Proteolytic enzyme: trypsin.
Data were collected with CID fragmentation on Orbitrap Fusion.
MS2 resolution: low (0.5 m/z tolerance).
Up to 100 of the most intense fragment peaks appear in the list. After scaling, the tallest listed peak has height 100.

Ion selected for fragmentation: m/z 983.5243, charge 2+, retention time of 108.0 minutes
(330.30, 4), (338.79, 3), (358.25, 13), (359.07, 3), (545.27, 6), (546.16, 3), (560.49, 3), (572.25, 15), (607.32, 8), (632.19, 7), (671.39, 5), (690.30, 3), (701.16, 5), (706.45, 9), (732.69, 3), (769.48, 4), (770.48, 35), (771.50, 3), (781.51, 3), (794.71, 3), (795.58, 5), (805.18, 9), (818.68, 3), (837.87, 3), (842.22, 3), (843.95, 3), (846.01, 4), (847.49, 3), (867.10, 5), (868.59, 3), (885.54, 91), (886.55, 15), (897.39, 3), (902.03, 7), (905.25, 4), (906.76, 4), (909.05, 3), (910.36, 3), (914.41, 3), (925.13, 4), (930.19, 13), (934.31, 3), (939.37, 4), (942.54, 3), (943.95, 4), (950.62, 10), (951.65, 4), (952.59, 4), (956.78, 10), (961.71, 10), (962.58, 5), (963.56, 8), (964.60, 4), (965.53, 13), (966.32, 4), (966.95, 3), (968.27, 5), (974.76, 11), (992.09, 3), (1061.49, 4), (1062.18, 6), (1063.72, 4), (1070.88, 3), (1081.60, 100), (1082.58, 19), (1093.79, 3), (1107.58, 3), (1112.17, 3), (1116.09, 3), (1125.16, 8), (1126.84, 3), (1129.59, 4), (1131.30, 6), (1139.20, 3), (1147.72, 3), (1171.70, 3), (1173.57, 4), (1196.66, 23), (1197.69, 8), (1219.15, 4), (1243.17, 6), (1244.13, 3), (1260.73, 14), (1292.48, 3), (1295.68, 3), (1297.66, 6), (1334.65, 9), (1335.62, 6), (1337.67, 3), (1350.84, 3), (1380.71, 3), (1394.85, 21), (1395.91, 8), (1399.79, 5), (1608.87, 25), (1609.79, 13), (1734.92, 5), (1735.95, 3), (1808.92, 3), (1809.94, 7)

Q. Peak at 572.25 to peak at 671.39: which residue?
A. Between the peaks lies a gap of 99.14, matching valine (V), for which the residue mass is 99.07.

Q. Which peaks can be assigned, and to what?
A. 572.25 = y5 | 671.39 = y6 +V | 1081.60 = y10 | 1297.66 = y12 +TD | 1608.87 = y15 +PLT | 805.18 = y15++ | 358.25 = b1 +(+229.16)-Q | 1295.68 = b10 | 1394.85 = b11 +V | 1734.92 = b14 +PQD | 1380.71 = y13-H2O | 965.53 = b7-NH3 | 330.30 = a1 | 770.48 = y7 or b5 | 885.54 = b6 or y8 | 1196.66 = y11 or b9 | 974.76 = precursor-H2O++ | 359.07 = b1 isotope | 1082.58 = y10 isotope | 1395.91 = b11 isotope | 1609.79 = y15 isotope | 1735.95 = b14 isotope

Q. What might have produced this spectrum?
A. (+229.16)-QPLTTDPVDVVPQDGR, probability 0.99

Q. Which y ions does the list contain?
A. y5, y6, y10, y12 and y15.

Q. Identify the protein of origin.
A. MYND-type zinc finger-containing chromatin reader ZMYND8 (ZMYND8, Q9ULU4), residues 71 to 86.

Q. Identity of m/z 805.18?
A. The peak at m/z 805.18 is y15++: the last 15 residues (PLTTDPVDVVPQDGR), charge 2+.

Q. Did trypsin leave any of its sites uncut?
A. No.